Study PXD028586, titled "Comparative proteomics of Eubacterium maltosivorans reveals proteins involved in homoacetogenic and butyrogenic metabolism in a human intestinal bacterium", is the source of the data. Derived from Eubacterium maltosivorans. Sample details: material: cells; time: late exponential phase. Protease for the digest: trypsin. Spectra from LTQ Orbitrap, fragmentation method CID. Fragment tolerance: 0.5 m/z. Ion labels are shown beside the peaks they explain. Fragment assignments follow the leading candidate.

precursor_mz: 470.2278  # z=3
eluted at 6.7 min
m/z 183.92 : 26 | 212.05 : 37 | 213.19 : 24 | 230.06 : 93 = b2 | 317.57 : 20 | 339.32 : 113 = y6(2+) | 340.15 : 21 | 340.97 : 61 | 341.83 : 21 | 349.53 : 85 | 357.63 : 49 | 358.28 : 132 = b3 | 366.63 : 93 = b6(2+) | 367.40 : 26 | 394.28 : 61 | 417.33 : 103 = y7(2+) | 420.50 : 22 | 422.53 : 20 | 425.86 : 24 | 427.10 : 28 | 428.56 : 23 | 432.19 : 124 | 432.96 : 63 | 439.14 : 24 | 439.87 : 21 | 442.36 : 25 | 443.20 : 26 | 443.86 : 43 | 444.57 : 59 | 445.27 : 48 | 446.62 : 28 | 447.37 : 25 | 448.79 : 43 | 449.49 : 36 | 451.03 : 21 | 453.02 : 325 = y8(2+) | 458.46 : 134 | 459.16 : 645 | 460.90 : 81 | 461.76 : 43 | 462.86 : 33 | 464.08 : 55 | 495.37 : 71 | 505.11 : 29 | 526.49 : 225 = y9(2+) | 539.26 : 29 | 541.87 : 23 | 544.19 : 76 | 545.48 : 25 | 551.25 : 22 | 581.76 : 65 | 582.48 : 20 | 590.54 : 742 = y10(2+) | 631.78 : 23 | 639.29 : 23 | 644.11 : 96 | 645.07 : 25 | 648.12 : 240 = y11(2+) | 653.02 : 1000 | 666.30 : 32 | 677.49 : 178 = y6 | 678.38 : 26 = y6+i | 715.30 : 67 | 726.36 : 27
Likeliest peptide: NDQM[Oxidation]ARPAYQAK 0.99
Modified residues: oxidation on M4; Theoretical neutral mass: 1407.6565 Da; Share of listed intensity explained: 38%; Backbone bonds with an ion: 6 of 11; From protein: Propanediol dehydratase medium subunit PduD (pduD, A0A4P9C8G2); Position in protein: 186-197; Protein's organism: Eubacterium maltosivorans; Precursor neutral mass: 1407.662 Da; Stretches of unproven order: P7-K12